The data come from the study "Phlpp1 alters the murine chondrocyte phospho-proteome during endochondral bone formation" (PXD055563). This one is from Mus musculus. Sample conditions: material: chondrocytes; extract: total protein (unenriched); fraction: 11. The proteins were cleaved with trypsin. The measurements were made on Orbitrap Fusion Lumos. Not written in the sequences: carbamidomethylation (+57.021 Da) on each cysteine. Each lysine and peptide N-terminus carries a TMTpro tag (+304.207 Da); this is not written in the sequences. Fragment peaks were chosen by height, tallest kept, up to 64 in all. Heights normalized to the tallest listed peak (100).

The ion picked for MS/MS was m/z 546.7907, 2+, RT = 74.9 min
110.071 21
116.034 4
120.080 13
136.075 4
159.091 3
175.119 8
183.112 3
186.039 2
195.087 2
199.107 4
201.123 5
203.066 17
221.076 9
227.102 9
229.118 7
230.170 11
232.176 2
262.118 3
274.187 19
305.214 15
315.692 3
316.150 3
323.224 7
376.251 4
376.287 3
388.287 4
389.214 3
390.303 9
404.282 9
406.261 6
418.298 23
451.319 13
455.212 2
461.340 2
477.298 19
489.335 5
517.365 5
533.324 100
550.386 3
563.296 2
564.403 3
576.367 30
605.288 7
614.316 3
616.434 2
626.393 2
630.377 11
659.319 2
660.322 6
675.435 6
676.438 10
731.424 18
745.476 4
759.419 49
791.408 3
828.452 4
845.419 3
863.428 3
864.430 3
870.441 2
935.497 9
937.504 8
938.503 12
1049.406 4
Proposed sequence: LDPELDS [fairly high]
Formula: C41[13C]7H78N8[15N]2O18
Share of listed intensity explained: 43%
Bond coverage: 5 of 6
Protein: Anaphase-promoting complex subunit 4 (Anapc4, Q91W96)
Taxon: Mus musculus
Observed mass: 1091.567 Da
Order not fixed by the main ion series: D6-S7
Assigned peaks:
533.32,b(2)+
759.42,b(4)+
418.30,b(1)+
731.42,a(4)+
203.07,y(2)-H2O+
305.21,whole tag
630.38,b(3)+
390.30,a(1)+
221.08,y(2)+
316.15,y(3)-H2O+
455.21,DPEL internal
Another precursor seems to contribute: TAVVVGTVTDDVR (3+), giving y(1)+ 175.12, y(2)+ 274.19, y(3)+ 389.21, b(2)+ 477.30, b(3)+ 576.37, y(5)+ 605.29, b(4)+ 675.44